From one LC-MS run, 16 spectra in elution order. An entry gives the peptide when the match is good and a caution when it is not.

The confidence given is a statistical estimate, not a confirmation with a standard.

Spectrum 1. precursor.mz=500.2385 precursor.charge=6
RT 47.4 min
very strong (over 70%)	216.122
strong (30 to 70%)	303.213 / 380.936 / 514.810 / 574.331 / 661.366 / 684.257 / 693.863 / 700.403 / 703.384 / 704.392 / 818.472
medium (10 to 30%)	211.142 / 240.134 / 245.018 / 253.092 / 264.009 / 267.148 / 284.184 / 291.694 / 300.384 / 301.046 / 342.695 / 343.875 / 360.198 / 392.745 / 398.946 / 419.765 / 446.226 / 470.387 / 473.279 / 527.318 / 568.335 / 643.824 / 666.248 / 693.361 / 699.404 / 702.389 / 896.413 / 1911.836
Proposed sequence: DSGTIKPAAIHN(deam)GEGTC(cam)HYFHQTINAR
Assignment confidence: 60%
Peak identities: 574.33 y5, 702.39 y6, 473.28 y4, 360.20 y3, 643.82 y10++, 342.70 y6-H2O++

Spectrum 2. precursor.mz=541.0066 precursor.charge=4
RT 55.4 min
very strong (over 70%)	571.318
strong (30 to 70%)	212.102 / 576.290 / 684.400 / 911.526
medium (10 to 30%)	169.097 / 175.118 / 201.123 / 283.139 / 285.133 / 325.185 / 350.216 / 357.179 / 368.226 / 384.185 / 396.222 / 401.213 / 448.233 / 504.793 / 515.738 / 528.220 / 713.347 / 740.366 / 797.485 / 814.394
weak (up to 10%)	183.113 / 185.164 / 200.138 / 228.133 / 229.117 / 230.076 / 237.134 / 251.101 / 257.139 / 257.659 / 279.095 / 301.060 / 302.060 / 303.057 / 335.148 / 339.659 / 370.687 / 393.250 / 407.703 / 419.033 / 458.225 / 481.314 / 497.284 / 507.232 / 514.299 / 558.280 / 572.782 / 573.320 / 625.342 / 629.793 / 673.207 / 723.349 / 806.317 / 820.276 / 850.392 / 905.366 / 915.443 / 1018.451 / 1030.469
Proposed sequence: LVHFQDYDLDTTHQIC(cam)R
Assignment confidence: 99%
Modified residues: carbamidomethylation on C16; Molecular formula: C94H141N27O30S; Error: -3.9 ppm; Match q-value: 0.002; Species: Nitrospira moscoviensis; Peptide ends: one end was not made by the enzyme
Peak identities: 576.29 y4, 357.18 y5++, 175.12 y1, 713.35 y5, 350.22 b3, 448.23 y3, 528.22 HFQD internal, 740.37 b6, 515.74 y8++, 814.39 y6, 458.23 y7++, 915.44 y7, 629.79 y10++, 407.70 y6++, 335.15 y2, 1030.47 y8, 185.16 a2, 497.28 b4, 1018.45 b8, 723.35 b6-NH3, 558.28 y4-H2O, 625.34 b5, 370.69 b6++

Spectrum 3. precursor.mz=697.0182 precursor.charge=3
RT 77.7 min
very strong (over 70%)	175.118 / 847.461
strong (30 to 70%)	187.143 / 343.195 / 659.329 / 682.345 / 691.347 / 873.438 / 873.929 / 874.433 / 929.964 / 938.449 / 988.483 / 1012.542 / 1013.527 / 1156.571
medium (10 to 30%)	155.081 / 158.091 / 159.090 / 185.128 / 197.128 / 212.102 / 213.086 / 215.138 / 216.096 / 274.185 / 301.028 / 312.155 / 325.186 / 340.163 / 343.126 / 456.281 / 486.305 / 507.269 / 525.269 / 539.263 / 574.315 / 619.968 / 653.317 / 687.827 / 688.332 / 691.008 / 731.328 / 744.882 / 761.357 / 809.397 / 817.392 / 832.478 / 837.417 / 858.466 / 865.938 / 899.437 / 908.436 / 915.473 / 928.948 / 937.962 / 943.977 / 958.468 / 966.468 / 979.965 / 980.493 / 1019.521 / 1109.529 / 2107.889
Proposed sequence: ITQLIEQVNPGGQVWNVR with a calcium ion in place of two protons (+37.947 Da) (unlocalised)
Assignment confidence: 90%
Peak identities: 175.12 y1, 1012.54 y9, 659.33 y17+++, 187.14 a2, 1156.57 b10-H2O, 874.43 y15++ isotope, 873.93 y15++, 988.48 y17++, 343.20 b3, 691.35 precursor-NH3+++, 817.39 y14++, 915.47 y8, 159.09 imm W, 215.14 b2, 937.96 y16++, 325.19 b3-H2O, 858.47 y7, 158.09 y1-NH3, 574.32 y4, 340.16 PGGQ internal, 979.97 y17-NH3++, 928.95 y16-H2O++, 274.19 y2, 456.28 b4, 197.13 b2-H2O, 691.01 precursor-H2O+++, 212.10 NP internal, 155.08 PG internal, 1109.53 y10-NH3

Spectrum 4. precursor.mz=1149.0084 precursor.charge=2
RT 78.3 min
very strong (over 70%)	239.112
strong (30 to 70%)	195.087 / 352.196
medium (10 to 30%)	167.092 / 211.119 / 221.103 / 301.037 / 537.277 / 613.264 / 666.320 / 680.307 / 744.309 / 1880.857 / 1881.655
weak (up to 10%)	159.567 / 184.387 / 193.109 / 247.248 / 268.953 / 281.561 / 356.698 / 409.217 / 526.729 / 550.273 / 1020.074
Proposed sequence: THIGQEVDFTWTHMFM(ox)DGK picked at isotope +1
Assignment confidence: 90%
Modified residues: oxidation on M16; Molecular formula: C102H146N26O31S2; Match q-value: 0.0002; Species: Nitrospira moscoviensis
Peak identities: 239.11 b2, 352.20 b3, 613.26 y5, 680.31 y6-CH4SO, 666.32 b6, 221.10 b2-H2O, 744.31 y6, 211.12 a2, 537.28 b5, 409.22 b4

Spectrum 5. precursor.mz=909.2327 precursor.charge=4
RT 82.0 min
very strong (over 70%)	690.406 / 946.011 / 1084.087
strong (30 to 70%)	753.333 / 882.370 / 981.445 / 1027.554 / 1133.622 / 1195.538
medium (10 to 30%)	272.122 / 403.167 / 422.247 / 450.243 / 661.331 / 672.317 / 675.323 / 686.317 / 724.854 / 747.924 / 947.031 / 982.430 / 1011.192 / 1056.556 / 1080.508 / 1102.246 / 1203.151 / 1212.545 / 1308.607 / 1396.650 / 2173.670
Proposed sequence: AAAVHGVATM(ox)MTAHVLYPALDDQRPATLSPAIIGR picked at isotope +3
Assignment confidence: 30%
Lower-ranked matches: AAAVHGVATMM(ox)TAHVLYPALDDQRPATLSPAIIGR picked at isotope +3 [30%]
Positional isomers that this scan does not fully resolve.
Peak identities, taking the likeliest candidate: 690.41 y13++, 946.01 y18++, 1084.09 y20++, 1133.62 y21++, 1027.55 y19++, 747.92 y14++, 450.24 b5, 1308.61 b25-NH3++, 422.25 a5

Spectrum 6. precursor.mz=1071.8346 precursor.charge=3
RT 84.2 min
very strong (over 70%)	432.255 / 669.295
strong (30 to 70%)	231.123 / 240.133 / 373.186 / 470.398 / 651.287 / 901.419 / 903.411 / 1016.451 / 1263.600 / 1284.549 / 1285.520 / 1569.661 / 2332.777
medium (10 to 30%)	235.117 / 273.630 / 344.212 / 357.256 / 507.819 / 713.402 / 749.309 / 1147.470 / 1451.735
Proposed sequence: EYEKHPFPFQQLVWVHMDC(cam)PPDGSLR picked at isotope +1
Assignment confidence: 60%
Peak identities: 432.26 y4, 669.30 b5-H2O, 1284.55 y11, 901.42 y8, 1016.45 y9, 1263.60 y21++, 373.19 PFQ internal, 1147.47 y10, 713.40 PFQQLV internal, 235.12 HP internal

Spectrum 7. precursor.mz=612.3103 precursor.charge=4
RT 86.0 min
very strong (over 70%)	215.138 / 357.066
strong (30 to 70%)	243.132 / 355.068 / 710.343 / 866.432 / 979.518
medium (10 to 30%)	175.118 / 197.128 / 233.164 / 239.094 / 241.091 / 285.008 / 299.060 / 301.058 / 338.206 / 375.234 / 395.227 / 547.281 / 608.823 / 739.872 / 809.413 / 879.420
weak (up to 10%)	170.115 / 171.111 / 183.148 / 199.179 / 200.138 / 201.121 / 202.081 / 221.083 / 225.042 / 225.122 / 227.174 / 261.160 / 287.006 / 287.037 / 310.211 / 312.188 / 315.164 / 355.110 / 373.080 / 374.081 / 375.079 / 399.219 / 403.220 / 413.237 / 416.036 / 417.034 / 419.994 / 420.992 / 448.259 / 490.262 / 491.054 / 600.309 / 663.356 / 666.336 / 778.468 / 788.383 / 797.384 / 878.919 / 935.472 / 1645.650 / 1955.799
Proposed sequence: FLLSNLYDFDPAKDRVPYDR picked at isotope +2
Assignment confidence: 90%
Modified residues: none; Molecular formula: C113H166N28O33; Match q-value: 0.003; Species: Nitrospira moscoviensis
Peak identities: 608.82 y10++, 175.12 y1, 233.16 a2, 879.42 y14++ isotope, 739.87 y12++, 935.47 y15++, 797.38 y13++, 878.92 y14++, 600.31 y10-NH3++, 403.22 y6++, 261.16 b2, 788.38 y13-H2O++, 666.34 y11++

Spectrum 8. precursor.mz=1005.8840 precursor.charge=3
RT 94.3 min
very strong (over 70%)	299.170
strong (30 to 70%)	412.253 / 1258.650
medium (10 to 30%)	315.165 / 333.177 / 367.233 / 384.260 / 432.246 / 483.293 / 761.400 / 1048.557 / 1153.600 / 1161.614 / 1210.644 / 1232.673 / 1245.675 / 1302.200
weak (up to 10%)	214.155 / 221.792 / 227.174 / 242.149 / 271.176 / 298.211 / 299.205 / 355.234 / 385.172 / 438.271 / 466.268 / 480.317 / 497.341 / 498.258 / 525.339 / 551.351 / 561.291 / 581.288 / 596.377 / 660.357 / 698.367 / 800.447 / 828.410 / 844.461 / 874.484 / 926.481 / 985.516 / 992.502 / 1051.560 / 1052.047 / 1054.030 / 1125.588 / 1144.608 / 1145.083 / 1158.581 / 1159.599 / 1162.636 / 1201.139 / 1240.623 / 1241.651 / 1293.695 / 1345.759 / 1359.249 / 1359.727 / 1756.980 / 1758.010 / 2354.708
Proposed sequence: LGQIIALGFPLRDFSKPGTELTVEVEGK picked at isotope +1
Assignment confidence: 85%
Modified residues: none; Molecular formula: C138H224N34O41; Species: Nitrospira moscoviensis
Peak identities: 299.17 b3, 1258.65 y12, 412.25 b4, 1245.68 y23++, 1153.60 y21++, 1302.20 y24++, 384.26 a4, 315.17 y3-H2O, 432.25 y4, 761.40 y7, 1161.61 y11, 333.18 y3, 227.17 II internal, 596.38 b6, 1051.56 y19++, 561.29 y5, 1756.98 b16, 1201.14 y22-H2O++, 874.48 y8, 385.17 PGTE internal, 1145.08 y21-NH3++, 1144.61 y21-H2O++, 271.18 a3, 497.34 a5, 660.36 y6, 298.21 IIA internal, 1293.70 y24-NH3++, 242.15 QI internal, 525.34 b5, 214.16 QI-CO internal, 498.26 PGTEL internal, 355.23 QII internal, 985.52 y9-H2O, 1240.62 y12-H2O

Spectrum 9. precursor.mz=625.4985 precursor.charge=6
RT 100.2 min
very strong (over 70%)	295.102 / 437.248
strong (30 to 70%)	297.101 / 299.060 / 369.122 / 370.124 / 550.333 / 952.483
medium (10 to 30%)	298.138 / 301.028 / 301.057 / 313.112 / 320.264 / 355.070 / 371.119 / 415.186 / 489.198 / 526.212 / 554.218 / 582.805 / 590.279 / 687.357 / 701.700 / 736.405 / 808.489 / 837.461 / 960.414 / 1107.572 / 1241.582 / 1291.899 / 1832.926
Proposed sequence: GTNDKESPMPAIHKPPISLSLPELAAVDTWLYVR picked at isotope +2
Assignment confidence: 90%
Modified residues: none; Molecular formula: C170H269N43O50S; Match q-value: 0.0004; Species: Nitrospira moscoviensis
Peak identities: 437.25 y3, 550.33 y4, 952.48 y7, 371.12 b4-NH3, 415.19 b8++, 1107.57 b21++, 960.41 b9, 736.41 y5, 837.46 y6, 1241.58 b12

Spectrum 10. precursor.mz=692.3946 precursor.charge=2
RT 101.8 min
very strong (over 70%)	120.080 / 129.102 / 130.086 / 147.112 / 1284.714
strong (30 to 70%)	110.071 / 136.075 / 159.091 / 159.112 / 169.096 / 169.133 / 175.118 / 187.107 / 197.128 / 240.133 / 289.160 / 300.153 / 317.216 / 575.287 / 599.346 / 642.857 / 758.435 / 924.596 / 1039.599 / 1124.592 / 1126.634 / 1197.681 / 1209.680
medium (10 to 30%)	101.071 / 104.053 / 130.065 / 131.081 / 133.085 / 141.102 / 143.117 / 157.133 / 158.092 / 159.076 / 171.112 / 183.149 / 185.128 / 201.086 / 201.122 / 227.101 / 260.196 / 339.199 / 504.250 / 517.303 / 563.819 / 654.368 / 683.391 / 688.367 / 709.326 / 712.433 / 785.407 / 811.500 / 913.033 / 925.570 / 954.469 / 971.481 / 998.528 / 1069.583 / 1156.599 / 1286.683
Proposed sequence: no confident match

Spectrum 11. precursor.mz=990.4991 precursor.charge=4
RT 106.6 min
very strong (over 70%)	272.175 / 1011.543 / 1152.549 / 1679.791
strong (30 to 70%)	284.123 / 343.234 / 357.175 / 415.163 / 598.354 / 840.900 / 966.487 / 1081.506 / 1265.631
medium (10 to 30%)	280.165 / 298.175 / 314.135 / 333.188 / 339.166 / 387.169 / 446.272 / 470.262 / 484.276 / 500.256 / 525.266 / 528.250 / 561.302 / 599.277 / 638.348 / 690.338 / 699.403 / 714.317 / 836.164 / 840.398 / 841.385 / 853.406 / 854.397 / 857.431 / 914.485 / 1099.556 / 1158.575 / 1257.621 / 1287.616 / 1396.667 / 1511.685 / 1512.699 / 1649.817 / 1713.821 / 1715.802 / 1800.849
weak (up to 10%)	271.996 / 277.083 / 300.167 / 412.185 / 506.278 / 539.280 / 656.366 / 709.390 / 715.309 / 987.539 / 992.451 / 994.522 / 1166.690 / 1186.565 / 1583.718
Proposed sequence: NEILSVIAFLQQMSGEPISVSPSELEM(ox)PSQTPSAPVK picked at isotope +2
Assignment confidence: 85%
Modified residues: oxidation on M27; Molecular formula: C173H282N42O59S2; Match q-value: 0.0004; Species: Nitrospira moscoviensis
Peak identities: 1011.54 y10, 284.12 GEP internal, 357.18 b3, 598.35 y6, 343.23 y3, 1512.70 y14-NH3, 298.18 PIS internal, 638.35 b6-H2O, 280.17 PIS-H2O internal, 470.26 b4, 1158.58 y11, 699.40 y7, 1713.82 y16, 1287.62 y12, 1800.85 y17, 484.28 y5-NH3, 339.17 b3-H2O, 914.49 y9, 857.43 y16++, 314.14 PSE internal, 539.28 b5-H2O, 987.54 b9, 656.37 b6, 994.52 y10-NH3, 506.28 y10++

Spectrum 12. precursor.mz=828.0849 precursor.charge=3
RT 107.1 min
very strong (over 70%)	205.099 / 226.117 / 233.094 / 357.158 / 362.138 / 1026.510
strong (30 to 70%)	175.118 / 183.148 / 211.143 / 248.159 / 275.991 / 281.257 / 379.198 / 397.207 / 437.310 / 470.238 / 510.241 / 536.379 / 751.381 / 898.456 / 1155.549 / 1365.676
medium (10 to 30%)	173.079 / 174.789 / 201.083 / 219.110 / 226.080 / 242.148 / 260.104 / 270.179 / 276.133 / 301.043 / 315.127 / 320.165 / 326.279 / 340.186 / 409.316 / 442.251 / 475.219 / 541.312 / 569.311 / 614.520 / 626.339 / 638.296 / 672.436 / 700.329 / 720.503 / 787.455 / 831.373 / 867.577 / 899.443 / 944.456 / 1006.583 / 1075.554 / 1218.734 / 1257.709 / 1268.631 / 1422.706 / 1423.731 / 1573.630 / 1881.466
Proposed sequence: TMELPQM(ox)LVGPLEGAFLQMMTK picked at isotope +1
Assignment confidence: 80%
Lower-ranked matches: TMELPQMLVGP(ox)LEGAFLQMMTK picked at isotope +1 [5%]
Positional isomers that this scan does not fully resolve.
Species: Nitrospira moscoviensis
Peak identities, taking the likeliest candidate: 1026.51 y9, 205.10 a2, 362.14 b3, 233.09 b2, 898.46 y7, 1155.55 y10, 751.38 y6, 248.16 y2, 510.24 y4, 379.20 y3, 1365.68 y12, 397.21 GPLE internal, 340.19 ELP internal, 1422.71 y13, 700.33 b6, 475.22 b4, 638.30 y5, 1268.63 y11, 270.18 LVG internal, 276.13 GAF internal

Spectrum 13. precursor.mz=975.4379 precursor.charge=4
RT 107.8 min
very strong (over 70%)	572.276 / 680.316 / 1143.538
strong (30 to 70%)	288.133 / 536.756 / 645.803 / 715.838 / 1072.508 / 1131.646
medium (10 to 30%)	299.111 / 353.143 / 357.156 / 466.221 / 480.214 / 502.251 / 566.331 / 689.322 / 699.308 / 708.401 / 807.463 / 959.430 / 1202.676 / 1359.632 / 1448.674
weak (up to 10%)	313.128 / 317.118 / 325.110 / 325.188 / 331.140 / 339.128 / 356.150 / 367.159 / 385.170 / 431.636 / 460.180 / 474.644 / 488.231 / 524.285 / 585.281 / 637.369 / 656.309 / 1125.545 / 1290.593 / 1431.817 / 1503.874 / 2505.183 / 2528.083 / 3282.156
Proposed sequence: SVSEMFMDC(cam)VMC(cam)GMC(cam)TPVC(cam)IADIAPNLVALYVSR picked at isotope +2
Assignment confidence: 60%
Peak identities: 1131.65 y10, 708.40 y6, 1202.68 y11, 807.46 y7, 566.33 y10++, 637.37 y5, 524.29 y4, 385.17 b4-H2O

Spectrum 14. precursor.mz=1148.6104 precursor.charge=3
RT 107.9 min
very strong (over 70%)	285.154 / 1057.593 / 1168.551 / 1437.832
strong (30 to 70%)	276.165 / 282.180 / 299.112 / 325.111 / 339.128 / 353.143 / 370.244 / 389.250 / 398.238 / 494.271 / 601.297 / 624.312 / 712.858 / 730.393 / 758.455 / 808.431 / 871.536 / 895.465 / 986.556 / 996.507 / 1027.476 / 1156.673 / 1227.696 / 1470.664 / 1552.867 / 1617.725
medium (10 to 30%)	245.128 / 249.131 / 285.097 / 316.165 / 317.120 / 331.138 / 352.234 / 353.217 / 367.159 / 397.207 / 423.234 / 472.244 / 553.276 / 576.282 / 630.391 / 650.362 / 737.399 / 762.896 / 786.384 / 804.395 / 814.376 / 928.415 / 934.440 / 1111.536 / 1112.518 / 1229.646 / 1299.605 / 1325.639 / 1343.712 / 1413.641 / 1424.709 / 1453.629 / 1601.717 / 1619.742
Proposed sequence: ALATDPSFMLLDEPFAGIDPIAVADIQQIITR picked at isotope +2
Assignment confidence: 90%
Modified residues: none; Molecular formula: C156H249N37O48S; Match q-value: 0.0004; Species: Nitrospira moscoviensis
Peak identities: 1057.59 y9, 1437.83 y13, 276.17 y2, 871.54 y7, 1227.70 y11, 1156.67 y10, 986.56 y8, 1552.87 y14, 282.18 PIA internal, 758.46 y6, 389.25 y3, 601.30 PFAGID internal, 630.39 y5, 316.17 PFA internal, 397.21 DPIA internal, 576.28 PSFML internal, 472.24 b5, 934.44 b9

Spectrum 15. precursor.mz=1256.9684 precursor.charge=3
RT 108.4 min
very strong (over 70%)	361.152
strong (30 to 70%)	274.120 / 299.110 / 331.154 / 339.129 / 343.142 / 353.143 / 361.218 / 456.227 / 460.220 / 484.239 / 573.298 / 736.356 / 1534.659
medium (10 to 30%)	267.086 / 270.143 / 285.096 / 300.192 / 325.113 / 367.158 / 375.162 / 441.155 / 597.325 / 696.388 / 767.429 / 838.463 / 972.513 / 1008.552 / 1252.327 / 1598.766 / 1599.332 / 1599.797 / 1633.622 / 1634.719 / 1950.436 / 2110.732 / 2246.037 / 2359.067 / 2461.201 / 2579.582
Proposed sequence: IC(cam)SLVPGVTEIVAALGLAEQLVGISHEC(cam)DYPDSVR picked at isotope +1
Assignment confidence: 50%
Lower-ranked matches: IC(cam)SLVPGVTEIVAALGLAEQ(deam)LVGISHEC(cam)DYPDSVR [10%]
Either deamidation, or the instrument picked a heavier isotope.
Peak identities, taking the likeliest candidate: 361.15 b3, 343.14 b3-H2O, 736.36 y6, 456.23 b4-H2O, 1534.66 y13, 460.22 C(cam)SLV internal, 484.24 PGVTE internal, 274.12 b2, 573.30 b5, 361.22 y3, 597.33 PGVTEI internal, 300.19 SLV internal

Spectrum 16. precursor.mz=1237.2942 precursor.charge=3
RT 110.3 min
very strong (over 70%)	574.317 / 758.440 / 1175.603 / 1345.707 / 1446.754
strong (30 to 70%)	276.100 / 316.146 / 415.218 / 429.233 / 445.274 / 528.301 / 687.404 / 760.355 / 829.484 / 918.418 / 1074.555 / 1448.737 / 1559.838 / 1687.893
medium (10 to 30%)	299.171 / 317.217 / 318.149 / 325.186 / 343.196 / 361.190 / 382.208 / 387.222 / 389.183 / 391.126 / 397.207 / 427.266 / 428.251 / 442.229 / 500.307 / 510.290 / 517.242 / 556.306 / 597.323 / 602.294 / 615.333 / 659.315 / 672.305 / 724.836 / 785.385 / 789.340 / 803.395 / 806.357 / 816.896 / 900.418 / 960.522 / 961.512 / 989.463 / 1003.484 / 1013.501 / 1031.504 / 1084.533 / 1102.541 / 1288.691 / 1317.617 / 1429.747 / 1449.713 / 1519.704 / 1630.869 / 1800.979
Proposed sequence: ISLDVSGMDLATNMALM(ox)GAIGAITGLTNMAALEQAVK picked at isotope +2
Assignment confidence: 99%
Modified residues: oxidation on M17; Molecular formula: C157H271N41O53S4; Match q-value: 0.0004; Species: Nitrospira moscoviensis
Peak identities: 1446.75 y14, 1345.71 y13, 1175.60 y11, 574.32 y5, 758.44 y7, 1687.89 y17, 1074.56 y10, 445.27 y4, 687.40 y6, 415.22 SLDV internal, 429.23 b4, 528.30 b5, 316.15 SLD internal, 918.42 b9, 276.10 SGM internal, 1559.84 y15, 389.18 ALM(ox)G internal, 317.22 y3, 1031.50 b10, 318.15 LM(ox)G internal, 1288.69 y12, 960.52 y9, 1800.98 y18, 900.42 b9-H2O, 1317.62 b13, 1102.54 b11, 427.27 y4-H2O, 803.40 b8, 785.39 b8-H2O, 1519.70 b15, 510.29 b5-H2O, 428.25 y4-NH3, 343.20 GAIT internal, 299.17 QAV internal, 615.33 b6, 1630.87 y16, 442.23 ALEQ internal, 1013.50 b10-H2O, 500.31 a5, 597.32 b6-H2O, 556.31 y5-H2O, 391.13 SGMD internal, 1084.53 b11-H2O

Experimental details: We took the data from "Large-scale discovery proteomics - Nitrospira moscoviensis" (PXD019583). Sample origin: Nitrospira moscoviensis. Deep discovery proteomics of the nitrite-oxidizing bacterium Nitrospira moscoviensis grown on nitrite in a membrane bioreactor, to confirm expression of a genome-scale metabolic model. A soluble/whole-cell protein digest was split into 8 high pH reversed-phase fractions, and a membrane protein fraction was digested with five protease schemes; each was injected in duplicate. Sample conditions: run type: fraction series; strain: M-1; genome: NZ_CP011801.1; material: cells; medium: NOB mineral salts medium with nitrite; setting: membrane bioreactor, steady state; extract: soluble protein fraction, high pH reversed-phase fractionated; fraction: high pH fraction 8. Enzyme: trypsin. Run on Q Exactive.